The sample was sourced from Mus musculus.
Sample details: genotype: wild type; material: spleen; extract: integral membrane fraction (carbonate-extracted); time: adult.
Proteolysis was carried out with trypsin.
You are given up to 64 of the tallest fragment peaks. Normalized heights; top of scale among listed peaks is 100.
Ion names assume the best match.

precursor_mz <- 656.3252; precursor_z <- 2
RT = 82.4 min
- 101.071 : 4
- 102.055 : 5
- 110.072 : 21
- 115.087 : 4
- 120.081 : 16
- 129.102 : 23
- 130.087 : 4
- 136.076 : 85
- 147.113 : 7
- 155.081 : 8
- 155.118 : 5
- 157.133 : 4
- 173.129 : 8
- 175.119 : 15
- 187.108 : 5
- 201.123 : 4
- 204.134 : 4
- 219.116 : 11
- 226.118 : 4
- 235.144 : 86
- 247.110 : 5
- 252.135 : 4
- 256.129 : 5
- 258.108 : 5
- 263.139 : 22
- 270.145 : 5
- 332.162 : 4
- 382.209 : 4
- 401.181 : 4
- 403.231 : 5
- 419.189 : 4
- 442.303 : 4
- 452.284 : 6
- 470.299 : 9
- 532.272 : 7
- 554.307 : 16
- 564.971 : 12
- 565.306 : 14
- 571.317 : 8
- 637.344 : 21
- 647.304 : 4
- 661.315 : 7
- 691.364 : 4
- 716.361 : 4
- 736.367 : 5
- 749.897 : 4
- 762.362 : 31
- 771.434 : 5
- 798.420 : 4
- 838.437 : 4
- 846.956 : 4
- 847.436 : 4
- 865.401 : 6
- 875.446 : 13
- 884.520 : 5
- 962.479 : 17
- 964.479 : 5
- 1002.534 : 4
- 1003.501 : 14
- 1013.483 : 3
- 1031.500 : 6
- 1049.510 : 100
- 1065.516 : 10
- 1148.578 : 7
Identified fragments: {"y1": 175.119, "y3": 403.231, "y4": 532.272, "y5": 661.315, "y6": 762.362, "y7": 875.446, "y8": 962.479, "y9": 1049.510, "y10": 1148.578, "b2": 263.139, "y9-H2O": 1031.500, "b3-H2O": 332.162, "b4-H2O": 419.189, "a2": 235.144, "internal SL-CO": 173.129, "internal VS": 187.108, "internal SL": 201.123, "imm(E)": 102.055, "imm(Y)": 136.076}
Sequence: YVSSLTEEIS[Formyl]R
Certainty: 90%
Mods: formylation on S10
Molecular formula: C56H90N14O22
Calculated mass: 1310.6354 Da
Intensity explained: 57%
Cleavages seen: 9 of 10
Protein match: Protein ERGIC-53 (Lman1, Q9D0F3)
Species: Mus musculus
Precursor neutral mass: 1310.636 Da
Order taken from the database: I9-S10